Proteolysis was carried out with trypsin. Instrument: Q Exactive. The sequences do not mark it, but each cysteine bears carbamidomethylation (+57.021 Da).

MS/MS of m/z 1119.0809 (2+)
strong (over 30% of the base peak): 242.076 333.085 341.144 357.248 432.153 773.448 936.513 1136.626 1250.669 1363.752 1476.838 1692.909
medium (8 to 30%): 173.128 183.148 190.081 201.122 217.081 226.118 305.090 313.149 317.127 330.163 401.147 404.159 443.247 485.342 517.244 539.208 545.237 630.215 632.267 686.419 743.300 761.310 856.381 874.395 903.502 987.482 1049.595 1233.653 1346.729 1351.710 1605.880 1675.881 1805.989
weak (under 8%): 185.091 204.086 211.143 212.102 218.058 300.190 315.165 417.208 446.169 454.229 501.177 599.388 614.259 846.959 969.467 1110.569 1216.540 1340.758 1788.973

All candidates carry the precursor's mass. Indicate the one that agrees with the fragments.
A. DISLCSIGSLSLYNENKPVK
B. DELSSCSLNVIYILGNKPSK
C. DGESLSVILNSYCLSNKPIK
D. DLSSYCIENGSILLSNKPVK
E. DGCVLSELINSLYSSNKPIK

Choice E, DGCVLSELINSLYSSNKPIK. Match counts for b and y ions: 0 for A, 1 for B, 4 for C, 0 for D and 23 for E.

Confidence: firm
Interpreted peaks:
mz,ion
173.128,internal LS-28
183.148,internal PI-28
201.122,internal LS
211.143,internal PI
217.081,internal SE
218.058,internal GC
300.190,internal VLS
305.090,a3
315.165,internal INS
317.127,internal GCV
330.163,internal LSE
333.085,b3
357.248,y3
404.159,a4
417.208,internal SSNK
432.153,b4
443.247,internal LSEL
485.342,y4
517.244,a5
545.237,b5
599.388,y5
614.259,b6-18
632.267,b6
686.419,y6
743.300,b7-18
761.310,b7
773.448,y7
846.959,y15^2
856.381,b8-18
874.395,b8
903.502,y16^2
936.513,y8
969.467,b9-18
987.482,b9
1049.595,y9
1110.569,prec-17^2
1136.626,y10
1233.653,y11-17
1250.669,y11
1346.729,y12-17
1363.752,y12
1476.838,y13
1605.880,y14
1675.881,y15-17
1692.909,y15
1788.973,y16-17
1805.989,y16